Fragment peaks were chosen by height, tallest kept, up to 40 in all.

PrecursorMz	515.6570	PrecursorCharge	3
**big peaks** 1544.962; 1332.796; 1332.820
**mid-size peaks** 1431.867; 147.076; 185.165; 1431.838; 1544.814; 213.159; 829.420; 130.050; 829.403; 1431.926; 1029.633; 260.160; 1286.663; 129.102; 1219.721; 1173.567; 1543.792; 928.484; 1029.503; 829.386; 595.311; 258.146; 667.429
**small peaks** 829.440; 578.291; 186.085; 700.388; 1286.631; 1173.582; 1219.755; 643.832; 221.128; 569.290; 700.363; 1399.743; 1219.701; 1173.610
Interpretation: IVIVRAGKITFAEK
Estimated confidence: fairly high
Mods: none
Formula: C72H125N19O18
Theoretical neutral mass: 1543.9450 Da
Precursor error: +2.7 ppm
Bonds covered: 4 of 13
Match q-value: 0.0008
Protein: Transferrin receptor protein 1 (TFRC, P02786)
Precursor neutral mass: 1543.949 Da
Order taken from the database: V4-I9, T10-K14
Peak annotations: 595.311 [y5], 1219.721 [y11], 1332.796 [y12], 1431.867 [y13], 213.159 [b2], 129.102 [y1-H2O], 258.146 [y2-H2O], 578.291 [y5-NH3], 185.165 [a2]

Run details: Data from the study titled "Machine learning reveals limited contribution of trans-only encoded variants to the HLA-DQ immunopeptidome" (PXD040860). Sample source (organism): Homo sapiens. Recorded for this sample: run type: fraction series; strain: IHW09090; material: HLA-homozygous B lymphoblastoid cells; medium: RPMI with 15% fetal bovine serum and sodium pyruvate; extract: HLA-DQ-bound peptides (SPVL3 antibody affinity eluate); fraction: RP-HPLC fraction 20. Take into account that no protease digestion was applied to these peptides. Data acquired on TripleTOF 5600.